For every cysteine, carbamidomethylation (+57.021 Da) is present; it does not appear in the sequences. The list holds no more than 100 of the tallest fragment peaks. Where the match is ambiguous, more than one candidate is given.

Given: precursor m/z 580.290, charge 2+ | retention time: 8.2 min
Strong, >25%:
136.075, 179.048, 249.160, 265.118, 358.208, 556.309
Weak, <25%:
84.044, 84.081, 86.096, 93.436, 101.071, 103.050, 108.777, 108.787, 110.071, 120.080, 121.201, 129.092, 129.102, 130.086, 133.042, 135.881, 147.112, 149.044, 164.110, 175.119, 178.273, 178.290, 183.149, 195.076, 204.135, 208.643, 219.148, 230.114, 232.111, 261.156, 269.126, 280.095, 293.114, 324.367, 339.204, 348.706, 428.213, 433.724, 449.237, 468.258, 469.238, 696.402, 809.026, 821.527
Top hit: YEGNPIQPGGK (confidence 99%)
Mods: none
Calculated monoisotopic mass: 1158.5669 Da
Protein: Basement membrane-specific heparan sulfate proteoglycan core protein (HSPG2, P98160)
Position in protein: 858-868
Termini: one end was not made by the enzyme
Stretches of unproven order: Y1-E2, G3-N4, P5-Q7
Peak assignments: 84.044 immonium E-H2O, 84.081 immonium K-NH3, 86.096 immonium L/I, 101.071 immonium Q, 129.102 y1-H2O+, 130.086 y1-NH3+, 136.075 immonium Y, 147.112 y1+, 204.135 y2+, 261.156 y3+, 265.118 a2+, 269.126 GNP internal, 293.114 b2+, 339.204 PIQ internal, 348.706 y7++, 358.208 y4+, 469.238 y5-NH3+, 696.402 y7+

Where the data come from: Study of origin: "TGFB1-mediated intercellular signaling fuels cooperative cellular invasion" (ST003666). Taxonomy: Homo sapiens. Sample details: material: conditioned medium; strain: follower subpopulation. Cleaved with trypsin. Instrument: Thermo Orbitrap Fusion Lumos Tribrid, HCD.